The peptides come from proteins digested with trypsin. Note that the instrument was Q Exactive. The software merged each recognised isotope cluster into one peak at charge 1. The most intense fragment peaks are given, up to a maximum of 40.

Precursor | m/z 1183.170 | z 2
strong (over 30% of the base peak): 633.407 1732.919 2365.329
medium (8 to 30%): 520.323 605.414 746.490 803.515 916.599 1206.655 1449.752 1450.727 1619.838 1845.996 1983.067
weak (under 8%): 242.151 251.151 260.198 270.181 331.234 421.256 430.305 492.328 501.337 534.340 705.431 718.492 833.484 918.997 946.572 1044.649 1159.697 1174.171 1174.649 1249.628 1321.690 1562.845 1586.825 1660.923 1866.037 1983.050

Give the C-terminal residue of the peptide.
Residue: lysine (K).

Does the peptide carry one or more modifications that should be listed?
None.

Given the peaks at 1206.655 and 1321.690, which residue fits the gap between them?
The spacing of 115.035 matches aspartate (D), whose residue mass is 115.027.

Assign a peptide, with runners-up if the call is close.
* VIGLHILGLGADEMLQGFAVAIK | 99%

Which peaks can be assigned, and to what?
LQ internal (242.15), LH internal (251.15), y2 (260.20), b3 (270.18), y3 (331.23), IGLH internal (421.26), y4 (430.31), a5 (492.33), y5 (501.34), b5 (520.32), a6 (605.41), b6 (633.41), y7 (705.43), a7 (718.49), b7 (746.49), b8 (803.52), y8 (833.48), b9 (916.60), y9 (946.57), b11 (1044.65), b12 (1159.70), p-H2O++ (1174.17), p-NH3++ (1174.65), y11 (1206.66), y12 (1321.69), y14 (1449.75), y15 (1562.85), y16 (1619.84), b16 (1660.92), y17 (1732.92), y18 (1846.00), y19 (1983.07), p (2365.33)

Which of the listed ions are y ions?
y2, y3, y4, y5, y7, y8, y9, y11, y12, y14, y15, y16, y17, y18 and y19.

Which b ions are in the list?
b3, b5, b6, b7, b8, b9, b11, b12 and b16.

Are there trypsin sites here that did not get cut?
No missed sites.